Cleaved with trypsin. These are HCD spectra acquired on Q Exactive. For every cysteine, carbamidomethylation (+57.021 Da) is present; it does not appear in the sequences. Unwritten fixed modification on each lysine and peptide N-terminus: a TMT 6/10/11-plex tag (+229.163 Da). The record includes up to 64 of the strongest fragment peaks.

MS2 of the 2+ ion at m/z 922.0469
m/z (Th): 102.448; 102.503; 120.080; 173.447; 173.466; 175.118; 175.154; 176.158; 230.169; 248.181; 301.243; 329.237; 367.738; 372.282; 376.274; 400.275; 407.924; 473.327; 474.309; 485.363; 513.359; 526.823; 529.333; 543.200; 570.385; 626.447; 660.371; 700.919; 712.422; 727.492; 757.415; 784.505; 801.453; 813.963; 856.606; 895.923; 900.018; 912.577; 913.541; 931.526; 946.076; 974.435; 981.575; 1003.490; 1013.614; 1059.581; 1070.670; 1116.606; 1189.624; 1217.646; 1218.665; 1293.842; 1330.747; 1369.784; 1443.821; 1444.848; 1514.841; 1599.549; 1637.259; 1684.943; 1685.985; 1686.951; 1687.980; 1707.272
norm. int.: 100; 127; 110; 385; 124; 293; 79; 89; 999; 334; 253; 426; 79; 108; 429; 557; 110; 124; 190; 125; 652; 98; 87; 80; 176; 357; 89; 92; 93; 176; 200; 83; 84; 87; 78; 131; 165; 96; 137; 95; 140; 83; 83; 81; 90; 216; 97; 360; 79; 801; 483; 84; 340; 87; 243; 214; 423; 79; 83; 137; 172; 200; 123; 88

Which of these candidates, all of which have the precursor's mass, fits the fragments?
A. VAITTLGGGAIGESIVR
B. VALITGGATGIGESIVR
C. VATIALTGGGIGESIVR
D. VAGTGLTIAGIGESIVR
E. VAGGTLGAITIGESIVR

Result: B, VALITGGATGIGESIVR. How many b and y ions does each candidate match? 10 for A, 19 for B, 9 for C, 9 for D and 8 for E.

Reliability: confident, 99%
Marked peaks: 175.118 -> y1, 230.169 -> cleaved tag, 301.243 -> a1, 329.237 -> b1, 372.282 -> a2, 400.275 -> b2, 474.309 -> y4, 485.363 -> a3, 513.359 -> b3, 626.447 -> b4, 660.371 -> y6, 727.492 -> b5, 784.505 -> b6, 912.577 -> b8, 913.541 -> p-NH3++, 931.526 -> y9, 1013.614 -> b9, 1059.581 -> y11, 1116.606 -> y12, 1217.646 -> y13, 1330.747 -> y14, 1369.784 -> b13, 1443.821 -> y15, 1514.841 -> y16